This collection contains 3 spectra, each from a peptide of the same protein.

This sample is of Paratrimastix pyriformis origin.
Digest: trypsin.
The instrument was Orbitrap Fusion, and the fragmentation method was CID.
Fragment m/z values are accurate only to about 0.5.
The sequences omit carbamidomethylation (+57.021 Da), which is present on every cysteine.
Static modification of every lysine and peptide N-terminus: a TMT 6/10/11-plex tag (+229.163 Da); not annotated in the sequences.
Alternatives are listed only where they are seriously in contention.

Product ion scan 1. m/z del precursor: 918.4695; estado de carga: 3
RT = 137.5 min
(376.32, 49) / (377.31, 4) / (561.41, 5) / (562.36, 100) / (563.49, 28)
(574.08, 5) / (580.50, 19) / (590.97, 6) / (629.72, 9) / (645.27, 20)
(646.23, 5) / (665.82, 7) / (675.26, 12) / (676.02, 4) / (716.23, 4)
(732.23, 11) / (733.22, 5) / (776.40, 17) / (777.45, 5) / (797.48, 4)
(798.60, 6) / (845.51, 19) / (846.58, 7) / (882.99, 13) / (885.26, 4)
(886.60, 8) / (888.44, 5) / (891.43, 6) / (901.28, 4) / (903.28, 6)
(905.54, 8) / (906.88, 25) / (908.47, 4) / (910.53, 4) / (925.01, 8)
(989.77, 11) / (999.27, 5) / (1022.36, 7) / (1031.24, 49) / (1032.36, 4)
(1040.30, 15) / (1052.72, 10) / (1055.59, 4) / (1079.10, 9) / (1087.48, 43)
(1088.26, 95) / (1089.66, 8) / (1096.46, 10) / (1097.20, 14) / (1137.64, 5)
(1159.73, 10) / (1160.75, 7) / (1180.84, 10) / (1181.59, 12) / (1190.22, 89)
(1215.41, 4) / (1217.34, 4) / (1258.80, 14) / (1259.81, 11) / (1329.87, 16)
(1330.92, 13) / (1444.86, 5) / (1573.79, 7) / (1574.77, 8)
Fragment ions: 376.32: y1, 562.36: y2, 675.26: y3, 776.40: y4, 905.54: y5, 1052.72: y6, 590.97: y7^2, 645.27: b4, 732.23: b5, 845.51: b6, 1159.73: b9, 580.50: b9^2, 1258.80: b10, 629.72: b10^2, 1329.87: b11, 1444.86: b12, 1573.79: b13, 925.01: b15^2, 989.77: b16^2, 1040.30: b17^2, 1096.46: b18^2, 888.44: y5-17, 1031.24: b17-18^2, 1087.48: b18-18^2, 1180.84: y7 or b19-18^2, 377.31: y1 M+1, 563.49: y2 M+1, 646.23: b4 M+1, 733.22: b5 M+1, 777.45: y4 M+1, 846.58: b6 M+1, 1160.75: b9 M+1, 1259.81: b10 M+1, 1330.92: b11 M+1, 1574.77: b13 M+1
First choice: ACLASLGQEVADEQM(+15.99)ETLWK, probability 99%

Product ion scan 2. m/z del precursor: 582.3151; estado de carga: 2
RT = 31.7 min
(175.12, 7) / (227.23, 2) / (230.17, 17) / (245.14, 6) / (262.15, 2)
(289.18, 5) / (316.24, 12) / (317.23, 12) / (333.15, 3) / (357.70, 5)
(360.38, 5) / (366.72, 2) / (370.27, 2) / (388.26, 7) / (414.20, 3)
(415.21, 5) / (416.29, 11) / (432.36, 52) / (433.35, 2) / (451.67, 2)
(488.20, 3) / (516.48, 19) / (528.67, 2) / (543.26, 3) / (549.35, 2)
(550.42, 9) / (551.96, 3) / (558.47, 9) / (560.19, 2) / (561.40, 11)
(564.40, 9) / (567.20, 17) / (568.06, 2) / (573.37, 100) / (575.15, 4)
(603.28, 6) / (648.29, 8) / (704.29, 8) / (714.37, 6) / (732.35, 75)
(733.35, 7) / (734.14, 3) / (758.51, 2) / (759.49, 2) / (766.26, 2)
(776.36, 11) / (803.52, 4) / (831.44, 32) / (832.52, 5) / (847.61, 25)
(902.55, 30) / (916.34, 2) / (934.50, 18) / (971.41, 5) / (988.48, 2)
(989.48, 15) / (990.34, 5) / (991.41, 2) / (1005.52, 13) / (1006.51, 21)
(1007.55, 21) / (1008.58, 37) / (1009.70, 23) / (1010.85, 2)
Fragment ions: 175.12: y1, 262.15: y2, 333.15: y3, 432.36: y4, 561.40: y5, 648.29: y6, 776.36: y7, 847.61: y8, 317.23: b1, 388.26: b2, 516.48: b3, 603.28: b4, 732.35: b5, 831.44: b6, 902.55: b7, 989.48: b8, 245.14: y2-17, 414.20: y4-18, 543.26: y5-18, 759.49: y7-17, 370.27: b2-18, 714.37: b5-18, 971.41: b8-18, 289.18: a1, 360.38: a2, 488.20: a3, 803.52: a6, 573.37: prec-18^2, 433.35: y4 M+1, 733.35: b5 M+1, 832.52: b6 M+1, 990.34: b8 M+1
First choice: SAQSEVASR, probability 99%

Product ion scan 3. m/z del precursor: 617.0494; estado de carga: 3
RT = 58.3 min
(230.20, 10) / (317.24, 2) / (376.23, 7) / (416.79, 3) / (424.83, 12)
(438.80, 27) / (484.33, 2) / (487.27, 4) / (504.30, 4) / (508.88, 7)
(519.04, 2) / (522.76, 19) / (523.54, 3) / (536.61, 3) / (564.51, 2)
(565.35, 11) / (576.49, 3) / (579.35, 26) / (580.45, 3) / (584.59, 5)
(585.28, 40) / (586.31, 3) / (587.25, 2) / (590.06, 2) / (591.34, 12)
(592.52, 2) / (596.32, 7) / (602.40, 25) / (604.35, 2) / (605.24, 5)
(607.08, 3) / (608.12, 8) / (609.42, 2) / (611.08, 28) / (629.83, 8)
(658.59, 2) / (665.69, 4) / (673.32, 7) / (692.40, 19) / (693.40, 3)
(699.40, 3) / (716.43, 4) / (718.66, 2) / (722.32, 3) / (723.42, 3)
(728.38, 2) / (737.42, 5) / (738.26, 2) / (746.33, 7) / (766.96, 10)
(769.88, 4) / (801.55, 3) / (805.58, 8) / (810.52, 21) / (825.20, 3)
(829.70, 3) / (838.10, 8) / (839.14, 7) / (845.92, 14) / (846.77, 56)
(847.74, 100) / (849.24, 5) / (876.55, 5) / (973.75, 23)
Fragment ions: 376.23: y1, 504.30: y2, 591.34: y3, 692.40: y4, 805.58: y5, 766.96: y10^2, 317.24: b1, 522.76: b6^2, 579.35: b7^2, 438.80: y6^2 or b4^2, 973.75: y7 or b5, 611.08: prec-18^3, 592.52: y3 M+1, 693.40: y4 M+1
First choice: STTKPALTSQK, probability 99%

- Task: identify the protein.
  Alpha-actinin A (PAPYR_10900, A0ABQ8U4V7).